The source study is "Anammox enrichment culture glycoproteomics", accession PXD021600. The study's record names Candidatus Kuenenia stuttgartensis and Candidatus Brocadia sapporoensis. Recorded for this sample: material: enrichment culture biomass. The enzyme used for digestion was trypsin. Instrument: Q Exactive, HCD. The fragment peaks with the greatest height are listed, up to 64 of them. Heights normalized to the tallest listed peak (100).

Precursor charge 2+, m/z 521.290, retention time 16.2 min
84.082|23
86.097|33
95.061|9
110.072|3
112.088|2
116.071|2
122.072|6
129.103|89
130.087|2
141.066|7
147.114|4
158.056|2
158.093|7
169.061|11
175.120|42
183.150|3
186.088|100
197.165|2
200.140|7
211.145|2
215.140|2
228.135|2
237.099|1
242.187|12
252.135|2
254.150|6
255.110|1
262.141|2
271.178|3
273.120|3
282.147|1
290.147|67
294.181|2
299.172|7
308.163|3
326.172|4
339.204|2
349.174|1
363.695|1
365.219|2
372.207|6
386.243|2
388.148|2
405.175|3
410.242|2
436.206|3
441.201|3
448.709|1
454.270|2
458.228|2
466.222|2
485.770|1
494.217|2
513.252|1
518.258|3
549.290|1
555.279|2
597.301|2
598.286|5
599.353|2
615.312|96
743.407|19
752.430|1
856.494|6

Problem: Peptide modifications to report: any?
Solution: The answer is no.

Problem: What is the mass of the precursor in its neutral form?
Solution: 1040.565 Da, obtained as 2 × (m/z − 1.00728).

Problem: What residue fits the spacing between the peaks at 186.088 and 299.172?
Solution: A difference of 113.084 is observed; it matches leucine or isoleucine (L/I), residue mass 113.084.

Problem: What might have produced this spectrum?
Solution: ANIKPLDDR
Estimated probability: 0.99

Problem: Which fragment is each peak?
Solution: {"imm(K-NH3)": 84.08, "imm(L/I)": 86.10, "imm(R-NH3)": 112.09, "a2": 158.09, "b2-NH3": 169.06, "y1": 175.12, "int PL-CO": 183.15, "b2": 186.09, "int NI-CO": 200.14, "int PL": 211.15, "int NI": 228.14, "int IK": 242.19, "b5-NH3++": 254.15, "a3": 271.18, "y2-NH3": 273.12, "b3-NH3": 282.15, "y2": 290.15, "b3": 299.17, "y5++": 308.16, "int PLD": 326.17, "y6-NH3++": 363.70, "y6++": 372.21, "y3-NH3": 388.15, "y3": 405.18, "b4-NH3": 410.24, "int PLDD": 441.20, "int KPLD": 454.27, "y8++": 485.77, "y4": 518.26, "y5-H2O": 597.30, "y5-NH3": 598.29, "y5": 615.31, "y6": 743.41, "b7": 752.43, "y7": 856.49}

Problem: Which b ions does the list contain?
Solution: b2, b3 and b7.

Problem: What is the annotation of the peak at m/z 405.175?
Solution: The ion observed at m/z 405.175 is y3. It represents the last 3 residues (DDR), charge 1+.

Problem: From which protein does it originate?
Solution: Co-chaperonin GroES (groES, Q1PY42, Kuenenia stuttgartiensis), residues 2 to 10.